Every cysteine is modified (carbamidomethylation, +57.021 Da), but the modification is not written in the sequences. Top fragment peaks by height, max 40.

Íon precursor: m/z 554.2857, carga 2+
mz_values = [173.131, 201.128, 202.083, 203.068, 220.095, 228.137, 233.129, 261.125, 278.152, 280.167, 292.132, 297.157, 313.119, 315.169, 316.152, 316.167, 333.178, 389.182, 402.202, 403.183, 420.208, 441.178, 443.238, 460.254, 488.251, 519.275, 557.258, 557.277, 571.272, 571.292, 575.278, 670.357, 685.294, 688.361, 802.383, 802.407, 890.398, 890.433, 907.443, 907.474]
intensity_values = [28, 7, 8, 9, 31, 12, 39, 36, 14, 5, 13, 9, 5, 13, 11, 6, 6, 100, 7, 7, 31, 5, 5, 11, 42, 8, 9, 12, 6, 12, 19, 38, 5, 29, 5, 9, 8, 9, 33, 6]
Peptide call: AKLM(ox)EVSADK
Conf.: fairly confident, 90%
PTMs: oxidation on M4; Molecular formula: C46H82N12O17S; Theoretical neutral mass: 1106.5642 Da; Error: -6.6 ppm; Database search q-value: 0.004; From protein: Lupus La protein homolog (Ssb, P32067); Position in protein: 77-86; Species: Mus musculus; Residues the ladder does not order: A1-M4, A8-K10
Fragment assignments: 333.18 = y(3) +ADK | 420.21 = y(4) +S | 519.28 = y(5) +V | 460.25 = b(4) | 688.36 = b(6) +EV | 315.17 = y(3)-18 | 316.15 = y(3)-17 | 402.20 = y(4)-18 | 403.18 = y(4)-17 | 389.18 = y(7)-18^2+ | 890.43 = y(8)-18 | 443.24 = b(4)-17 | 571.29 = b(5)-18 | 670.36 = b(6)-18 | 233.13 = int(LM(ox)-28) | 261.13 = int(LM(ox))

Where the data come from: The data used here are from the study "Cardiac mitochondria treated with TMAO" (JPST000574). The specimen is from Mus musculus. The study asks whether trimethylamine N-oxide (TMAO), elevated when brown adipose tissue fails in heart failure, impairs cardiac mitochondria. Cardiac mitochondrial fractions from wild-type mice infused with TMAO or PBS were separated by SDS-PAGE; each lane was cut into 7 gel sections and each section digested and injected in duplicate. Recorded for this sample: run type: fraction series; material: cardiac mitochondria; extract: SDS-PAGE in-gel tryptic digest. Digestion of the proteins employed trypsin. Which instrument? TripleTOF 5600.